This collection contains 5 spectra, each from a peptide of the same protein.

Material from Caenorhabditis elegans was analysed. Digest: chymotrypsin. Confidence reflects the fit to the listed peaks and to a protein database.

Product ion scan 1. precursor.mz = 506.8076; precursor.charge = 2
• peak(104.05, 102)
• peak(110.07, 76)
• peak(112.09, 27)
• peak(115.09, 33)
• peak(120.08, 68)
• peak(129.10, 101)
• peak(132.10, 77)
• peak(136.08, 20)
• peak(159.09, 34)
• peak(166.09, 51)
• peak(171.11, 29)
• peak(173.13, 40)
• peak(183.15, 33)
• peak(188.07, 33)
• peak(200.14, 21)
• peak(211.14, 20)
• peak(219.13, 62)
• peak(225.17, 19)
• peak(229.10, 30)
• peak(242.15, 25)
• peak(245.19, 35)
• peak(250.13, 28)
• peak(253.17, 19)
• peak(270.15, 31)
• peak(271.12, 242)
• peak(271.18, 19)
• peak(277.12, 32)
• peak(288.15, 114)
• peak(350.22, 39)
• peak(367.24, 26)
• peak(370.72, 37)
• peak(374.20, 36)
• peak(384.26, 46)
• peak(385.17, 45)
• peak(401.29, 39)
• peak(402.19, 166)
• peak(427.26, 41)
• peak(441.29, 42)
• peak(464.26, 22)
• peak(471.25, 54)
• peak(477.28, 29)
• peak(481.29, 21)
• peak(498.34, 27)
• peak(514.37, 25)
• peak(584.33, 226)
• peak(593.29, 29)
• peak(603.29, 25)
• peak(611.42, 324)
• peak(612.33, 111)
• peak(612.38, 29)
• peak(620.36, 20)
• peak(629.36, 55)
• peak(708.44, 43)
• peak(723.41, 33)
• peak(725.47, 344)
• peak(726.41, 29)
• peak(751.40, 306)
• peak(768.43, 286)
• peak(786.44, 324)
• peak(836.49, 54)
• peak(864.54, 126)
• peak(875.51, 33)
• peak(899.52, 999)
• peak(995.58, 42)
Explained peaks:
y1 +L	132.10
y2 +I	245.19
y3 +R	401.29
y4 +I	514.37
y5 +P	611.42
y6 +N	725.47
y7(2+) +R	441.29
b2 +MR	288.15
b3 +N	402.19
b4(2+) +P	250.13
b5 +I	612.33
b6 +R	768.43
y3-17	384.26
y6-17	708.44
y7-17	864.54
b2-17	271.12
b3-17	385.17
b6-17	751.40
a3	374.20
a5	584.33
internal PI-28	183.15
internal PI	211.14
internal PIR	367.24
internal RNPI	481.29
Imm-M	104.05
Imm-R-17	112.09
Call: MRNPIRIL
Probability correct: 0.99
Not ruled out: none

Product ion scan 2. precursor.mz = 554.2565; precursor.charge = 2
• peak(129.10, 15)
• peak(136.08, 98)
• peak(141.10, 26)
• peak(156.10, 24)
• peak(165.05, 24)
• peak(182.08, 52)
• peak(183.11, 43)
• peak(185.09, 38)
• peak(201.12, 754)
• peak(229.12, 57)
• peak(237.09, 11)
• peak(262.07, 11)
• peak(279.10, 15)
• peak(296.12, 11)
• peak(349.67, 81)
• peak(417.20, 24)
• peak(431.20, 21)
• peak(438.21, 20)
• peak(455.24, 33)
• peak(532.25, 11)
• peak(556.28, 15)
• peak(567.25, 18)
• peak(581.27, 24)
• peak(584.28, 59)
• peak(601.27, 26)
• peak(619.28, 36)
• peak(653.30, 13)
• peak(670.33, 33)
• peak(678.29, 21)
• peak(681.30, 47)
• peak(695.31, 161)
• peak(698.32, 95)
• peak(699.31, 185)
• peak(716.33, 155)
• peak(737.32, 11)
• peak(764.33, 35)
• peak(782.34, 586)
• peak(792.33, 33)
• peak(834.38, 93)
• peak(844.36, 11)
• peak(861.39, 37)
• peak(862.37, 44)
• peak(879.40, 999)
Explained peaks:
y1 +Y	182.08
y2 +N	296.12
y4 +RE	581.27
y5 +N	695.31
y6 +S	782.34
y7 +P	879.40
b2 +DL	229.12
y2-17	279.10
y5-17	678.29
y6-18	764.33
y7-18	861.39
y7-17	862.37
y7-18(2+)	431.20
a2	201.12
internal PS	185.09
internal PSNR	455.24
internal PSNRE	584.28
internal PSNREN	698.32
Imm-Y	136.08
Call: DLPSNRENY
Probability correct: 0.99
Not ruled out: none

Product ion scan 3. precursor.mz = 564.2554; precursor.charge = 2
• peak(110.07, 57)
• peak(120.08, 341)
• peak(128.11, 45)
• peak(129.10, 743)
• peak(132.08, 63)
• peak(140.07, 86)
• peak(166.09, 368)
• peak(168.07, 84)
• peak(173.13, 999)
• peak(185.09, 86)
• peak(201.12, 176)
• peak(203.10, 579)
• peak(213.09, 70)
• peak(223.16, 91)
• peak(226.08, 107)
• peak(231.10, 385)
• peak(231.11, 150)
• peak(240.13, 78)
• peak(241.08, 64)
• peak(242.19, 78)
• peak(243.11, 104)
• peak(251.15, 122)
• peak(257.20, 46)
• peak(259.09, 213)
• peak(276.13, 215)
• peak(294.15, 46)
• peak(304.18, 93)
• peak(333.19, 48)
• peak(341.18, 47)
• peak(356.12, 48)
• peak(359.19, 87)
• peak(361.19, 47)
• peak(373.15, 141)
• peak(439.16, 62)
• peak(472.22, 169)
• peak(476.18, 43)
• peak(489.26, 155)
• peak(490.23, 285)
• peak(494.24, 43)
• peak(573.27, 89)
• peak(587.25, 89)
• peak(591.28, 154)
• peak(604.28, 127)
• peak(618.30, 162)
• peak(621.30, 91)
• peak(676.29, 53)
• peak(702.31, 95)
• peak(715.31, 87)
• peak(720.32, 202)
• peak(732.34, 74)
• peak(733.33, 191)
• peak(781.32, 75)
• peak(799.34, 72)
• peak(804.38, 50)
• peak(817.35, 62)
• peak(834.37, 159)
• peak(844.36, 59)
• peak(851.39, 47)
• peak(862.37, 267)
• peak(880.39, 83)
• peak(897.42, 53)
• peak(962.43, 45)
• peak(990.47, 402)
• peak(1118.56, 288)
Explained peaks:
y1 +F	166.09
y2 +Q	294.15
y7	897.42
b2 +TE	231.10
b3 +K	359.19
b4 +M	490.23
b5 +T	591.28
b6 +E	720.32
b7 +N	834.37
b8 +Q	962.43
y2-18	276.13
y7-17	880.39
b2-18	213.09
b3-18	341.18
b4-18	472.22
b5-18	573.27
b6-18	702.31
a2	203.10
internal KMT	361.19
internal MTEN	476.18
Imm-F	120.08
Call: TEKMTENQF
Probability correct: 0.99
Not ruled out: none

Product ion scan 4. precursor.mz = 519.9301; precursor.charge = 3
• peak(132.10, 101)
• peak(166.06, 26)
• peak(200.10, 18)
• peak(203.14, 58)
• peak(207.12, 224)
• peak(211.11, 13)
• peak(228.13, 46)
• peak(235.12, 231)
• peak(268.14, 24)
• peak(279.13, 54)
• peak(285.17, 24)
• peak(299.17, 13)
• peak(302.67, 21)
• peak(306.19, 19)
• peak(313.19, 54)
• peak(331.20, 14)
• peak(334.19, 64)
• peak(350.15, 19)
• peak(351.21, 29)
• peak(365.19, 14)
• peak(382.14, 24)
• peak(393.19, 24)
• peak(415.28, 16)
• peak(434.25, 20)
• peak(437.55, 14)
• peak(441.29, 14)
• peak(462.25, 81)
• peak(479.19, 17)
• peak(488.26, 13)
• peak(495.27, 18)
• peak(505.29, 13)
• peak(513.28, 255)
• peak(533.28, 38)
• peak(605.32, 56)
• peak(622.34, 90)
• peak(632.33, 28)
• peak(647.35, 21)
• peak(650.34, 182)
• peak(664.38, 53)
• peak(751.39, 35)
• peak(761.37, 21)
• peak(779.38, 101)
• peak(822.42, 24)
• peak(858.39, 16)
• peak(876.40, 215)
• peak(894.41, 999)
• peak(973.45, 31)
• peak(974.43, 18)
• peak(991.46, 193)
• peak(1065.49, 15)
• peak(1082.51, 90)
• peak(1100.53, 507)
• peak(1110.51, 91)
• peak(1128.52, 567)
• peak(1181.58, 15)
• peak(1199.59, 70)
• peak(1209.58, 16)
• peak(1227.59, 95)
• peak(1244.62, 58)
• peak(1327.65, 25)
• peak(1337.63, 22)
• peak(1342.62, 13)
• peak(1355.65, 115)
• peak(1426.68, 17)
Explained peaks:
y1 +L	132.10
y2 +A	203.14
y3 +Q	331.20
y6 +PHV	664.38
b2 +QR	285.17
b4 +ID	513.28
b5 +H	650.34
b6 +E	779.38
b7 +D	894.41
b8 +P	991.46
b9 +H	1128.52
b10 +V	1227.59
b11 +Q	1355.65
b12 +A	1426.68
y3-18	313.19
y6-17	647.35
b2-17	268.14
b4-18	495.27
b5-18	632.33
b6-18	761.37
b7-18	876.40
b8-18	973.45
b8-17	974.43
b9-18	1110.51
b10-18	1209.58
b11-18	1337.63
a5	622.34
a6	751.39
a9	1100.53
a10	1199.59
a11	1327.65
internal QA	200.10
internal PH-28	207.12
internal VQ	228.13
internal PH	235.12
internal VQA	299.17
internal PHV	334.19
internal DPH	350.15
internal HVQ	365.19
internal DHE	382.14
internal PHVQ	462.25
internal HEDP	479.19
internal PHVQA	533.28
Call: QRIDHEDPHVQAL
Probability correct: 0.99
Not ruled out: none

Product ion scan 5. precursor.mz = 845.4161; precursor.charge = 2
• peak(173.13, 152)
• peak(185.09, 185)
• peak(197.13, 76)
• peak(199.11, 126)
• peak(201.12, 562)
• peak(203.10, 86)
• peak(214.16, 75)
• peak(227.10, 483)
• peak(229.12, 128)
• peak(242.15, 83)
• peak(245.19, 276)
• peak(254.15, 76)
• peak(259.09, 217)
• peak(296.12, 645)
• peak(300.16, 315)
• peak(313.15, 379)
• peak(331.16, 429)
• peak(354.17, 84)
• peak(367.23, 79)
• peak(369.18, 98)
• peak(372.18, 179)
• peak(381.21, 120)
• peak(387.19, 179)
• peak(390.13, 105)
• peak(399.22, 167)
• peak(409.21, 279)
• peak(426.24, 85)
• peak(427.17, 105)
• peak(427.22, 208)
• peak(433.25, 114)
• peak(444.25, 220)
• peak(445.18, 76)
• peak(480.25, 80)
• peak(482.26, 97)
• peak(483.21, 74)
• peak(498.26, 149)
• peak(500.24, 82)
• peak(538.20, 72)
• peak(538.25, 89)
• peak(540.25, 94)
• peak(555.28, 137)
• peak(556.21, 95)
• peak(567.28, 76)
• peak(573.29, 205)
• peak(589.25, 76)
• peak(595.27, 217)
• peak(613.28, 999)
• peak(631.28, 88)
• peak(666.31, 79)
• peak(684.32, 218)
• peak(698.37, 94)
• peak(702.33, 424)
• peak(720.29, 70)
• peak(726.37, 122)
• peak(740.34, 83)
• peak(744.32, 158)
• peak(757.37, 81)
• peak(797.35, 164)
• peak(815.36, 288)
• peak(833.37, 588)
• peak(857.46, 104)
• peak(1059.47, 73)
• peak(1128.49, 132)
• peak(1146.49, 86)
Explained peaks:
y2 +LI	245.19
y8	857.46
b2 +TT	203.10
b3 +Q	331.16
b4 +I	444.25
b5 +E	573.29
b6 +E	702.33
b7 +M	833.37
b9 +PE	1059.47
b10 +S	1146.49
b2-18	185.09
b3-18	313.15
b4-18	426.24
b4-17	427.22
b5-18	555.28
b6-18	684.32
b7-18	815.36
b10-18	1128.49
internal IAD	300.16
internal IEE-18	354.17
internal IEE	372.18
internal SIAD	387.19
internal EEM	390.13
internal MPES	445.18
internal PESIA	498.26
internal QIEE	500.24
internal PESIAD	613.28
Call: TTQIEEMPESIADLI
Probability correct: 0.99
Not ruled out: none

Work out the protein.
Eukaryotic initiation factor 4A (inf-1, P27639).

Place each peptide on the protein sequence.
QRIDHEDPHVQAL (89-101), MRNPIRIL (224-231), TEKMTENQF (285-293), DLPSNRENY (344-352), TTQIEEMPESIADLI (388-402).

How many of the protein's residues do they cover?
Sequence coverage is 13% (54 of 402 residues).